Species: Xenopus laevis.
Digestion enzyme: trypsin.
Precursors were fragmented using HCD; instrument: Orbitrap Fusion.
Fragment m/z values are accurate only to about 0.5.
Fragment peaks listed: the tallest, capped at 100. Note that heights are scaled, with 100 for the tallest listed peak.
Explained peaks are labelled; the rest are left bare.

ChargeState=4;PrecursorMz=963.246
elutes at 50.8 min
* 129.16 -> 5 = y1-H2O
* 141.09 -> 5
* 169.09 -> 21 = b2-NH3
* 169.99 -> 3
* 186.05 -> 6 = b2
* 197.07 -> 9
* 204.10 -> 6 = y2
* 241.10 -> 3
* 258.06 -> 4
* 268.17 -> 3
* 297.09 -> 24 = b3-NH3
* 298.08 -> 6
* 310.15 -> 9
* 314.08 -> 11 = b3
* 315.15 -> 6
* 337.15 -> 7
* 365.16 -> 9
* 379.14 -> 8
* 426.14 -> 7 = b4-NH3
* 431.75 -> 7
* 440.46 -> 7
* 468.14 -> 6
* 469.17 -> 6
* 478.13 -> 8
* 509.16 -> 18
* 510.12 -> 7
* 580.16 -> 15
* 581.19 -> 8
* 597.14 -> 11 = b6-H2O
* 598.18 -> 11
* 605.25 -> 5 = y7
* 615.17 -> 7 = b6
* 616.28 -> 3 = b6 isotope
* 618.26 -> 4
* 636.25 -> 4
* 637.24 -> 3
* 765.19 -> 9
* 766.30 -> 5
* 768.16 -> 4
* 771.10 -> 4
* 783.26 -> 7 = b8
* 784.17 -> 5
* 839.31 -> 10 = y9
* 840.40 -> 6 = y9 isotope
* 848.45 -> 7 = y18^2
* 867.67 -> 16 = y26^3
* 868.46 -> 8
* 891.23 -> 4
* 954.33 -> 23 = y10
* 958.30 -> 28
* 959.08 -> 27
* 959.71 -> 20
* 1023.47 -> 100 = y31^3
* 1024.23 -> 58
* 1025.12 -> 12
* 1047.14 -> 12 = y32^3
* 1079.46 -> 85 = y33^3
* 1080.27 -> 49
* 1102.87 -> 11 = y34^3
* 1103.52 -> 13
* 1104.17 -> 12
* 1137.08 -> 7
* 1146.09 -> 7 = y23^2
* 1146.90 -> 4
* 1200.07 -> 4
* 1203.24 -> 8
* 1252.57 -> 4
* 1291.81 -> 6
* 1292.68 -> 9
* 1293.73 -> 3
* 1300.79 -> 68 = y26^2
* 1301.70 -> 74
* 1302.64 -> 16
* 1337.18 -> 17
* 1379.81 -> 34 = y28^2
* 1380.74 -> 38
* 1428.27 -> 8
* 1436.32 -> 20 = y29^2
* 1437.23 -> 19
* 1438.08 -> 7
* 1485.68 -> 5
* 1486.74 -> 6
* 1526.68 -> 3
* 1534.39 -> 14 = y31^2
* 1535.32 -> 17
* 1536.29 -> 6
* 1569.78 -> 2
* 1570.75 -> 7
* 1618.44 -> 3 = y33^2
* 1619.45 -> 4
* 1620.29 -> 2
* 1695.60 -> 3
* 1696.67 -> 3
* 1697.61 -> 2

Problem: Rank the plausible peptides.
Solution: QGQETAPAPVLSAPVLNKPKKPLGSGNTDDSFAGGSEGK
Match confidence: near certain

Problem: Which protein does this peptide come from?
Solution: Microtubule-associated protein RP/EB family member 1 (mapre1.L, Q8UW78), residues 131 to 169; it is shared, with other genes numbering 1.